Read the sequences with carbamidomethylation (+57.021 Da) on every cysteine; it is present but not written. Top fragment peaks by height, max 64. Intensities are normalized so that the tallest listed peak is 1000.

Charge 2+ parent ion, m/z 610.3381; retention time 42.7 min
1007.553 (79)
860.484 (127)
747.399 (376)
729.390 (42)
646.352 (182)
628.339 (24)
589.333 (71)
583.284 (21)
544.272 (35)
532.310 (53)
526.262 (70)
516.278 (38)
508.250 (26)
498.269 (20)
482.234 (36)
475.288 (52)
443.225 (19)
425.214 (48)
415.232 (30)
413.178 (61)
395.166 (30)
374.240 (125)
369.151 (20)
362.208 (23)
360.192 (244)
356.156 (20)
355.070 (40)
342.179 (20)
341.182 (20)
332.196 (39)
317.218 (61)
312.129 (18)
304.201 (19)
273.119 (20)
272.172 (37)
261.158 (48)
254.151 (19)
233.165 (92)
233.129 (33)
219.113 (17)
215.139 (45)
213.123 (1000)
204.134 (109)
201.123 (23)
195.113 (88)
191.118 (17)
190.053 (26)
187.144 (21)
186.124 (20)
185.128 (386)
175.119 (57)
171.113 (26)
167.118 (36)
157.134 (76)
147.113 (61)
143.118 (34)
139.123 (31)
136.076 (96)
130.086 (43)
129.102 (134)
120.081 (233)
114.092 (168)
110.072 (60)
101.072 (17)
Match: [+42.0106]-VAFITGGGTGLGK, probability 0.99
PTMs: acetylation on the N-terminus
Share of listed intensity explained: 79%
Bond coverage: 11 of 12
Protein match: 2,4-dienoyl-CoA reductase [(3E)-enoyl-CoA-producing], mitochondrial (DECR1, Q16698)
Protein positions: 61-73
Observed mass: 1218.662 Da
Order not shown by the fragments: V1-A2
Peak identities:
114.09 → a1
120.08 → imm F
129.10 → y1-H2O
130.09 → y1-NH3
143.12 → internal GL-CO
147.11 → y1
171.11 → internal GL
185.13 → a2
186.12 → y2-H2O
187.14 → internal IT-CO
191.12 → internal AF-CO
195.11 → b2-H2O
204.13 → y2
213.12 → b2
215.14 → internal IT
219.11 → internal AF
233.17 → internal FI-CO
261.16 → internal FI
273.12 → internal TGGG
317.22 → y3
332.20 → a3
342.18 → b3-H2O
360.19 → b3
362.21 → internal FIT
374.24 → y4
475.29 → y5
532.31 → y6
589.33 → y7
628.34 → y8-H2O
646.35 → y8
729.39 → y9-H2O
747.40 → y9
860.48 → y10
1007.55 → y11

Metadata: Taxonomy: Homo sapiens. Sample details: material: ejaculated spermatozoa. Digest: trypsin. Precursors were fragmented using HCD.